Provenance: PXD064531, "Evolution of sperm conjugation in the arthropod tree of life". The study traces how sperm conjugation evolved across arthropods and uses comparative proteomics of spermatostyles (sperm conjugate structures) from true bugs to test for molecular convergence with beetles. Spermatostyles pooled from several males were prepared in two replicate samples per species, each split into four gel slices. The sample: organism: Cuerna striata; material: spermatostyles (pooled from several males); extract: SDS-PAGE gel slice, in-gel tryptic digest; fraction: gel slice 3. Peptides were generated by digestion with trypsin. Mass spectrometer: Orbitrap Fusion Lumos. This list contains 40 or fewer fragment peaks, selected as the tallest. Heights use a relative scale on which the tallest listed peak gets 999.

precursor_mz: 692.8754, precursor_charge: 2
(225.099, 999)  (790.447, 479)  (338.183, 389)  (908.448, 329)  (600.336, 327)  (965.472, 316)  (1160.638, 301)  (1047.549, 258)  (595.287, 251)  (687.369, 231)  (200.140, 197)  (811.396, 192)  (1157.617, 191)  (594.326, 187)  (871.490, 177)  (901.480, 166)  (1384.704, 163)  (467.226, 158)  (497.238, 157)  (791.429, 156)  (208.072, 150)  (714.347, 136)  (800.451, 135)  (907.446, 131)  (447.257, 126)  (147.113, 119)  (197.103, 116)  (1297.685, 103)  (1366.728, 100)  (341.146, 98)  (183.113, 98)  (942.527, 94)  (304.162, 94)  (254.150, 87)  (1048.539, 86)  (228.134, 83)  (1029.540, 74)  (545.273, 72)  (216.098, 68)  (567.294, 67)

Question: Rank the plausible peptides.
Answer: QVTNAALSPENIK, confident

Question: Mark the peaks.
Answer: 147.113 is y1+, 200.140 is a2+, 228.134 is b2+, 341.146 is internal PEN, 497.238 is b5-NH3+, 567.294 is b6-H2O+, 600.336 is y5+, 687.369 is y6+, 800.451 is y7+, 871.490 is y8+, 942.527 is y9+, 1157.617 is y11+
Likely co-fragmented peptide: SHLEQPVFNSVK/2 at m/z 692.86, with 225.099 is b2+, 338.183 is b3+, 447.257 is y4+, 467.226 is b4+, 594.326 is y5+, 595.287 is b5+, 790.447 is y7+, 1047.549 is y9+, 1160.638 is y10+, 1297.685 is y11+